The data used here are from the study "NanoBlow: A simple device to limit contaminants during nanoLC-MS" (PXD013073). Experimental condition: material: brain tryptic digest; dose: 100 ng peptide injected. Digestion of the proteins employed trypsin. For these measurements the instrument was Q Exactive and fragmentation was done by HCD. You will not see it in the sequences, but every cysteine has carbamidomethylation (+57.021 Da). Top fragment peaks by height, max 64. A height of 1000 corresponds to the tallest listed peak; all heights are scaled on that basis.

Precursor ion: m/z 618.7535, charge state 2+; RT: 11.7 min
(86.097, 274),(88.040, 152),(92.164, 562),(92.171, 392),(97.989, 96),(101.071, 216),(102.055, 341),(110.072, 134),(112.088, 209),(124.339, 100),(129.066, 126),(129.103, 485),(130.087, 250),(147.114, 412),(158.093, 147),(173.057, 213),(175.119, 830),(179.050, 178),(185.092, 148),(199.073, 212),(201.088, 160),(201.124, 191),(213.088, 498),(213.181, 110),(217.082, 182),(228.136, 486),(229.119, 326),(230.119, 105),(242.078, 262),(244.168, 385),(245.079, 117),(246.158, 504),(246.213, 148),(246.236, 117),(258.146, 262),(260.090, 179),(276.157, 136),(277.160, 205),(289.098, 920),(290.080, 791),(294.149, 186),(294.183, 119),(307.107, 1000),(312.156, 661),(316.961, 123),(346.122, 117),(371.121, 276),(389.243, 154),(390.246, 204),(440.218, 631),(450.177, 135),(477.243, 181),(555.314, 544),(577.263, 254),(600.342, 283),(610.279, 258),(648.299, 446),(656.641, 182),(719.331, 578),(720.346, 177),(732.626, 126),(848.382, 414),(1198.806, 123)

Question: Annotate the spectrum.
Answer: 88.04 is a1 | 102.06 is E immonium | 112.09 is R-NH3 immonium | 158.09 is y1-NH3 | 173.06 is b2 | 175.12 is y1 | 242.08 is b3-H2O | 246.16 is y2 | 260.09 is b3 | 371.12 is b4-H2O | 577.26 is y5 | 648.30 is y6 | 719.33 is y7 | 848.38 is y8

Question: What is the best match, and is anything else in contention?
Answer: {"DGSEEAASEDAR": 0.99}

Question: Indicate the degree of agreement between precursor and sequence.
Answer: The mass error is +1.8 ppm, as the calculated m/z is 618.7524.

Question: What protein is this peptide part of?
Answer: Chloride intracellular channel protein 6 (Clic6, Q8BHB9), residues 250 to 261.

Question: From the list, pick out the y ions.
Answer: y1, y2, y5, y6, y7 and y8.

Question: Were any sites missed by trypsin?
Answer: It has none.